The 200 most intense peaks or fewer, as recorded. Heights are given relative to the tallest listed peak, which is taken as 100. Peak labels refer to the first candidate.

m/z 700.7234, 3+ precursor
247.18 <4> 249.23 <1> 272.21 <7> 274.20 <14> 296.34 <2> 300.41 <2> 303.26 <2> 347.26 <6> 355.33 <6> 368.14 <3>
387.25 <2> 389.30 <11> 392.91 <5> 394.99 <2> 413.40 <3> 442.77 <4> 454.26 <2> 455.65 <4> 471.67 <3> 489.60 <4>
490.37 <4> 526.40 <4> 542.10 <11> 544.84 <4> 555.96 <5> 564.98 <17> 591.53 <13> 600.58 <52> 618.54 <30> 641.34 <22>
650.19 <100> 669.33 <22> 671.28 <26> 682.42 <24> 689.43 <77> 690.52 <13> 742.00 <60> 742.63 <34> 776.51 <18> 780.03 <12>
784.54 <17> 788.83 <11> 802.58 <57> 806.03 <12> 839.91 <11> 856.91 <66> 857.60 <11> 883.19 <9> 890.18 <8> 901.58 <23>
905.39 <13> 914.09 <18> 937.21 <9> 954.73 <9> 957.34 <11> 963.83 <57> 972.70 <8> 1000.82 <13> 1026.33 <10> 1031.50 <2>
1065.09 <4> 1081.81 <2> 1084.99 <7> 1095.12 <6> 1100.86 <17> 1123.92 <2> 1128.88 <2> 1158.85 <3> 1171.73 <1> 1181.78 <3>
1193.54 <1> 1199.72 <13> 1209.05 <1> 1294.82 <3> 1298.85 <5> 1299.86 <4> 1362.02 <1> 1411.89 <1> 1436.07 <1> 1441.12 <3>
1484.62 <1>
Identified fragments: 274.20 is y2 +VR, 389.30 is y3 +D, 490.37 is y4 +T, 618.54 is y5 +Q, 689.43 is y6 +A, 802.58 is y7 +L, 901.58 is y8 +V, 972.70 is y9 +A, 1100.86 is y10 +Q, 788.83 is y13++ +ERW(kyn), 1000.82 is b8, 1128.88 is b9 +Q, 564.98 is b9++, 1199.72 is b10 +A, 600.58 is b10++, 1298.85 is b11 +V, 650.19 is b11++, 1411.89 is b12 +L, 742.00 is b13++ +A, 806.03 is b14++ +Q, 856.91 is b15++ +T, 914.09 is b16++ +D, 963.83 is b17++ +V, 784.54 is y7-H2O, 542.10 is y10-H2O++, 555.96 is b9-H2O++, 1181.78 is b10-H2O, 591.53 is b10-H2O++, 641.34 is b11-H2O++ or b11-NH3++, 954.73 is b17-H2O++ or y9-H2O, 690.52 is y6 13C, 1299.86 is b11 13C
Call: VAQLLERW(kyn)QAVLAQTDVR
P(correct): 0.65
Observed mass: 2099.148 Da

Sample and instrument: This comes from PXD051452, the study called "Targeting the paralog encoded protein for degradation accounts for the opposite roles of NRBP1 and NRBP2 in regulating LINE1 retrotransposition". Biological source: Homo sapiens. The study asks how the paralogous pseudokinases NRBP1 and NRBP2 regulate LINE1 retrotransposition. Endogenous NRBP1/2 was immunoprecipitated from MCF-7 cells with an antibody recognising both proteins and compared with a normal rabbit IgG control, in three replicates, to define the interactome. The protein sample was treated with trypsin for digestion. The fragment scans are low resolution (about ±0.5 m/z).